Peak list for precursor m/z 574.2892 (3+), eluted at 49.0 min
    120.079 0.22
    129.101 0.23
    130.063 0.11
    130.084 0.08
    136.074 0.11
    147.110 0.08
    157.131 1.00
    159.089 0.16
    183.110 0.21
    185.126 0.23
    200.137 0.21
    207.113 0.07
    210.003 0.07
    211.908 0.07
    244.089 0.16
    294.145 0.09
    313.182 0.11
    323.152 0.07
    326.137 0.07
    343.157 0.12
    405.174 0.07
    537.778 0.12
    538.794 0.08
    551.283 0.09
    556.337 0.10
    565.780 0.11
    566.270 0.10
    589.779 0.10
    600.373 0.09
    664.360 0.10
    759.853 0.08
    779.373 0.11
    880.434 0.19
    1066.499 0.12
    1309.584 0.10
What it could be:
- AIQVDQWTDIKEM[Oxidation]K (confidence 99%)
Modifications: oxidation on M13 | Mass error: -2.6 ppm | Matched intensity: 62% | Bonds covered: 10 of 13 | Precursor neutral mass: 1719.846 Da | Stretches of unproven order: A1-I2, D5-Q6, K11-E12
Ions assigned:
- a2, 157.131
- y1-H2O, 129.101
- b2, 185.126
- y7, 880.434
- Imm-W, 159.089
- internal-DQ, 244.089
- y8, 1066.499
- internal-QVD, 343.157
- y6, 779.373
- b3, 313.182
- y5, 664.360
- y10, 1309.584
- y2, 294.145
- y4, 551.283
- y1, 147.110
- y1-NH3, 130.084
- y12-H2O++, 759.853
- y3-H2O, 405.174

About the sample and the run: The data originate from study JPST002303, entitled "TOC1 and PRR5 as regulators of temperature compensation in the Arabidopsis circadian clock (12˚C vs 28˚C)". organism=Arabidopsis thaliana. Enzymatic digestion was performed using trypsin. Peptides were fragmented with HCD and the spectra were recorded on Orbitrap Exploris 480.